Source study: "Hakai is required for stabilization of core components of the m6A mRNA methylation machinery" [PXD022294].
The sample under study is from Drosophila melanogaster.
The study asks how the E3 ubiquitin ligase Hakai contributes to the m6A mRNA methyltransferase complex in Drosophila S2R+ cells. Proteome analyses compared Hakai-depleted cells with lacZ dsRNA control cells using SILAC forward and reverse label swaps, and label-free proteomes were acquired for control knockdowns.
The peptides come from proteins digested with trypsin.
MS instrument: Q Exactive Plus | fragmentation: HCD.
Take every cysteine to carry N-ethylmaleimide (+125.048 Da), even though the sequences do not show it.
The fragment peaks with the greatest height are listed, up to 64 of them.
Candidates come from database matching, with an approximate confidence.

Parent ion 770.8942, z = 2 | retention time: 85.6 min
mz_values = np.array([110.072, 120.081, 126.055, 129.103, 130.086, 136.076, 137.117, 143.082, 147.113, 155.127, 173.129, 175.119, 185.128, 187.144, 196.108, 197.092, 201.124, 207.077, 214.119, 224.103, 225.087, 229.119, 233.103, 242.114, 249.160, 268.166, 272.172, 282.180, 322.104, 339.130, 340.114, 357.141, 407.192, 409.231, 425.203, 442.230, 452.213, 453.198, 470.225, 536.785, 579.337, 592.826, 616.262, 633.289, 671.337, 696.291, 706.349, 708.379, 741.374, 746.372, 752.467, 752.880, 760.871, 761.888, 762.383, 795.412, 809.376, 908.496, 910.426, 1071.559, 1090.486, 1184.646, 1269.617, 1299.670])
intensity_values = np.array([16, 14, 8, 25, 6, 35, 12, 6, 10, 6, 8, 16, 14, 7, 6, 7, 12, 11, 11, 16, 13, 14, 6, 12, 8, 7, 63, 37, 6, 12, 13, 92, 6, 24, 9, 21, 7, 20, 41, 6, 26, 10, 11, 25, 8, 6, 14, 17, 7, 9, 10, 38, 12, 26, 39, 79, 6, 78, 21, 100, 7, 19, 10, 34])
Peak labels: no ion series assigned
Shortlist: not identified
Measured neutral mass: 1539.774 Da